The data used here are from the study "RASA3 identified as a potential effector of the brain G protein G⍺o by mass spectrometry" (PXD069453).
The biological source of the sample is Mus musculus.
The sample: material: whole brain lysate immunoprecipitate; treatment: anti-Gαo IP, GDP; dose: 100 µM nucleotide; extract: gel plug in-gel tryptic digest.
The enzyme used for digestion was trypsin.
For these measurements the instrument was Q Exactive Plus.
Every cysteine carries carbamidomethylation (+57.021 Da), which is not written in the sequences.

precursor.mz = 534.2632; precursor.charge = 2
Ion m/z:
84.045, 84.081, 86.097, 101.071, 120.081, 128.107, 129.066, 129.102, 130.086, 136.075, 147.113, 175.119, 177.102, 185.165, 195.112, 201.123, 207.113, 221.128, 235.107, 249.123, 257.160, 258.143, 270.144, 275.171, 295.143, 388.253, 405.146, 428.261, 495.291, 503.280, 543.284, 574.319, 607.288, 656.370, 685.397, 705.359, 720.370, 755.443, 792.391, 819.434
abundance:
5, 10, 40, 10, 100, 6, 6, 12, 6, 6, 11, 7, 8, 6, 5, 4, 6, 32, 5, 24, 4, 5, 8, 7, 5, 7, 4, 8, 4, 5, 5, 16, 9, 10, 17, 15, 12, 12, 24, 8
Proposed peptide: AGFSMADLQK
How sure: near certain
PTMs: none; Molecular formula: C46H74N12O15S; Precursor error: +0.1 ppm; Share of listed intensity explained: 60%; Backbone bonds with an ion: 8 of 9; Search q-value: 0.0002; Protein: Protein MON2 homolog (Mon2, Q80TL7); Location: 1287-1296; Residues the ladder does not order: A1-G2
Peaks accounted for: F immonium 120.081 | L/I immonium 86.097 | y7 792.391 | y5 574.319 | y6 705.359 | y1-H2O 129.102 | y1 147.113 | a2 101.071 | K-NH3 immonium 84.081 | y3 388.253 | y2 275.171 | b2 129.066 | int. FS-CO 207.113 | y1-NH3 130.086 | y2-NH3 258.143 | int. FS 235.107 | y4 503.280 | Q-NH3 immonium 84.045 | y2-H2O 257.160 | int. SMAD 405.146